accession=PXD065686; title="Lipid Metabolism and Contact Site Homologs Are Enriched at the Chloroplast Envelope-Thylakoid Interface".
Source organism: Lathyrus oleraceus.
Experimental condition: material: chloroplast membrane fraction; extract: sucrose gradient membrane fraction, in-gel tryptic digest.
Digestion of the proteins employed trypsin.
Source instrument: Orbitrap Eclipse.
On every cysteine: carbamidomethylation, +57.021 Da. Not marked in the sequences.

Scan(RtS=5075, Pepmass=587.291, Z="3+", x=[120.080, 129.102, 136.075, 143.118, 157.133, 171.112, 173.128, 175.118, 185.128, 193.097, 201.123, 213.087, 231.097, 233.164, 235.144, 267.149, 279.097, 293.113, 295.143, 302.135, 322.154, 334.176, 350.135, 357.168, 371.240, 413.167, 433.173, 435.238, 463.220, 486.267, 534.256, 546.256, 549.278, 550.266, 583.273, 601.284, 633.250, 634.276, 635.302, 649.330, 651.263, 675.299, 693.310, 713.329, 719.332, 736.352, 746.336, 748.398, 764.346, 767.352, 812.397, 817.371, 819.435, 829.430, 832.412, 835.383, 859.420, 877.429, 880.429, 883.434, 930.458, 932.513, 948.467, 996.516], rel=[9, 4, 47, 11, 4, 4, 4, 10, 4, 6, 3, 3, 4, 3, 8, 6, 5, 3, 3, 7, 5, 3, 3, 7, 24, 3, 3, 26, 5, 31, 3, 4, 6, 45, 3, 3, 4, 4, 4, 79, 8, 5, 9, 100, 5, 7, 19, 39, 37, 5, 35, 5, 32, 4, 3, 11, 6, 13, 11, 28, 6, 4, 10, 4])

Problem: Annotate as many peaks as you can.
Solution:
136.08 immonium Y
143.12 a(2)
157.13 internal AL-CO
171.11 b(2)
175.12 y(1)
185.13 internal AL
213.09 internal ET-H2O
231.10 internal ET
279.10 internal YD
293.11 internal YE
302.14 internal TEA
322.15 y(2)
334.18 b(3)
350.14 internal GYE
357.17 y(5) 2+
371.24 y(3)-CH4SO
435.24 y(3)
463.22 b(4)
486.27 y(4)-CH4SO
546.26 b(5)-H2O
550.27 y(4)
649.33 y(11) 2+
675.30 b(6)-H2O
693.31 b(6)
713.33 y(5)
736.35 a(7)
746.34 b(7)-H2O
748.40 y(6)-CH4SO
764.35 b(7)
812.40 y(6)
819.44 y(7)-CH4SO
859.42 b(8)-H2O
877.43 b(8)
880.43 p 2+
883.43 y(7)
930.46 b(9)-H2O
932.51 y(8)-CH4SO
948.47 b(9)
996.52 y(8)

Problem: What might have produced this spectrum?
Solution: LGYETEALAVYDLM[+15.9949]R (confidence 99%)

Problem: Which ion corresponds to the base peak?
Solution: m/z: 713.329 | Ion: y(5) | Description: the last 5 residues (YDLMR), charge 1+

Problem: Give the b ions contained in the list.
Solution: b2, b3, b4, b6, b7, b8 and b9.